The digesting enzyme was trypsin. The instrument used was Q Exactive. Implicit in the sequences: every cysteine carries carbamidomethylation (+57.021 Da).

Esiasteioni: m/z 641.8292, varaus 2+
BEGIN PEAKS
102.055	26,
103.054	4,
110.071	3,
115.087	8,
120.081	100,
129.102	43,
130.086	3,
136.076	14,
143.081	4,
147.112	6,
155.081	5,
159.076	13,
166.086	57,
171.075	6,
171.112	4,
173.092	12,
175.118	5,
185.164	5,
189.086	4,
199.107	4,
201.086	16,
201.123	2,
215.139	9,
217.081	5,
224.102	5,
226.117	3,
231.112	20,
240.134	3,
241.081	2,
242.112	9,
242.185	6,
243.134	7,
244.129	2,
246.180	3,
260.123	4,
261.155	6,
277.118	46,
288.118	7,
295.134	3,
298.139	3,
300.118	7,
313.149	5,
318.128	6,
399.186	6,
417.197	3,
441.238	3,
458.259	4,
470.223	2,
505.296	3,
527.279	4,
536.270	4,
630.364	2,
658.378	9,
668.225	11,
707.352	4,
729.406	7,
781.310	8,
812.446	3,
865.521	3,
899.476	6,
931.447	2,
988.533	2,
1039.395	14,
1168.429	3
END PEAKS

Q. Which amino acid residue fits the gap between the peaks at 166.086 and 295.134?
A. Gap 129.048: glutamate (E), residue mass 129.043.

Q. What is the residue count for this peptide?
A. Length: 12 residues.

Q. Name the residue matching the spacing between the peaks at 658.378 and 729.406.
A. Gap 71.028: alanine (A), residue mass 71.037.

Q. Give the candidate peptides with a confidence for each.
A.
1. LKTDTVATSAEF	0.99

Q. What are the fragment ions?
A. y1 = 166.086, y2 = 295.134, b2 = 242.185, b4 = 458.259, b6 = 658.378, b7 = 729.406, b10 = 988.533, y2-H2O = 277.118, b4-NH3 = 441.238, b8-H2O = 812.446, b9-H2O = 899.476, internal AT-H2O = 155.081, internal SA = 159.076, internal TS-H2O = 171.075, internal VA = 171.112, internal AT = 173.092, internal TS = 189.086, internal AE = 201.086, internal TV = 201.123, internal TD = 217.081, internal ATS-H2O = 242.112, internal ATS = 260.123, internal SAE = 288.118, internal TDT-H2O = 300.118, internal TDT = 318.128, internal TDTV = 417.197, imm. E = 102.055, imm. F = 120.081